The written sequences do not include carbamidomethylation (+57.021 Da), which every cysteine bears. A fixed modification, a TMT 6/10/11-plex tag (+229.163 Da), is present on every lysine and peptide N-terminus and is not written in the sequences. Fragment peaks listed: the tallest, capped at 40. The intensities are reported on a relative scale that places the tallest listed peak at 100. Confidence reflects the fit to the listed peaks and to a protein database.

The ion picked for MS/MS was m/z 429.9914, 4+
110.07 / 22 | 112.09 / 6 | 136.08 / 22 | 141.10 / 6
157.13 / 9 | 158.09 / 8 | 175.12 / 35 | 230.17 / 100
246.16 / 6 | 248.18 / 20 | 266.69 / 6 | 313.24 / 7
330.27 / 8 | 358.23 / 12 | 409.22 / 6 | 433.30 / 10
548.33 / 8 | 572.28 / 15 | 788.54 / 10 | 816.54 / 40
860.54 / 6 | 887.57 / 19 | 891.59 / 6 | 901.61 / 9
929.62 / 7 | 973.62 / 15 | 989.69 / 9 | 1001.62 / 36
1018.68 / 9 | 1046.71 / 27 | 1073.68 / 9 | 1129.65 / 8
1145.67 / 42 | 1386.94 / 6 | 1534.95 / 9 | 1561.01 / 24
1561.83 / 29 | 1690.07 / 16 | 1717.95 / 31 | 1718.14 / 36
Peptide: REGKTDYYAR, probability 0.90
Molecular formula: C70[13C]8H123N19[15N]2O22 | Theoretical neutral mass: 1715.9361 Da | Explained intensity: 34% | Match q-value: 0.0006 | Species: Homo sapiens | Neutral mass: 1715.936 Da
Annotated peaks: 230.17 (cleaved tag); 1145.67 (b6); 175.12 (y1); 136.08 (immonium Y); 572.28 (y4); 158.09 (y1-17); 409.22 (y3); 112.09 (immonium R-17); 246.16 (y2)

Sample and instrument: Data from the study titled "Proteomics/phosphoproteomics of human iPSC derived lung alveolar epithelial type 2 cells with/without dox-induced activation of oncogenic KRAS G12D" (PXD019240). The biological material was derived from Homo sapiens. Sample conditions: strain: iPSC line with NKX2-1 GFP and SFTPC tdTomato reporters; material: iPSC-derived alveolar epithelial type 2 cells; genotype: doxycycline-inducible KRAS G12D in AAVS1; extract: whole proteome; tmt mix: doxycycline vs vehicle. Proteins were cut into peptides with trypsin. What were the spectra measured on? Q Exactive HF-X. Peaks come from MaxQuant's processed lists, in which most multiply charged fragments are given as 1+.